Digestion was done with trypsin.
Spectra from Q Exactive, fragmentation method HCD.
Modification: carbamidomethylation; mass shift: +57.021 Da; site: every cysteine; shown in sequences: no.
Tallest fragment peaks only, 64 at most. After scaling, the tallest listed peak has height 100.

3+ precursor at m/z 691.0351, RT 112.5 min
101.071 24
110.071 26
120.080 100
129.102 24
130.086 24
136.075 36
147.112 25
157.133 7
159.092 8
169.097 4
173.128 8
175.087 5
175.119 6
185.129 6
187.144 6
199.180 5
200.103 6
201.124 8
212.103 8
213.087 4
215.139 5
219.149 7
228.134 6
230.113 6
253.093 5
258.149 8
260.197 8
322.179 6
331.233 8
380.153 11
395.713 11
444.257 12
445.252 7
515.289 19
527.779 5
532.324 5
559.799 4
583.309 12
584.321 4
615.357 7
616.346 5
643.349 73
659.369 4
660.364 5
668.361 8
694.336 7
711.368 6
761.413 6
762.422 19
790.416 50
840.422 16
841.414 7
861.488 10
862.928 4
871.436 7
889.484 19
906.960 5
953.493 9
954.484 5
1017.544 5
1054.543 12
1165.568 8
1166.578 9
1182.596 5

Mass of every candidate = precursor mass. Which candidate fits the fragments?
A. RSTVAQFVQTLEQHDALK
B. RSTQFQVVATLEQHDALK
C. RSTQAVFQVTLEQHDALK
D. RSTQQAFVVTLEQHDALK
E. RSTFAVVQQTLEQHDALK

Option A.

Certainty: confident
What each peak is:
101.071	immonium Q
110.071	immonium H
120.080	immonium F
129.102	y1-H2O
130.086	y1-NH3
147.112	y1
157.133	int(AL-CO)
173.128	int(TV-CO)
185.129	int(AL)
187.144	int(TL-CO)
200.103	int(AQ)
201.124	int(TV)
212.103	int(QT-H2O)
215.139	int(TL)
228.134	int(VQ)
230.113	int(QT)
253.093	int(HD)
258.149	b5++
260.197	y2
322.179	b6++
331.233	y3
395.713	b7++
444.257	b4
445.252	b8++
515.289	b5
527.779	y9++
559.799	b10++
583.309	y5
615.357	a6
616.346	b11++
643.349	b6
711.368	y6
762.422	a7
790.416	b7
840.422	y7
861.488	a8
889.484	b8
953.493	y8
954.484	b17-NH3++
1017.544	b9
1054.543	y9
1165.568	y10-NH3
1166.578	y10-NH3 isotope
1182.596	y10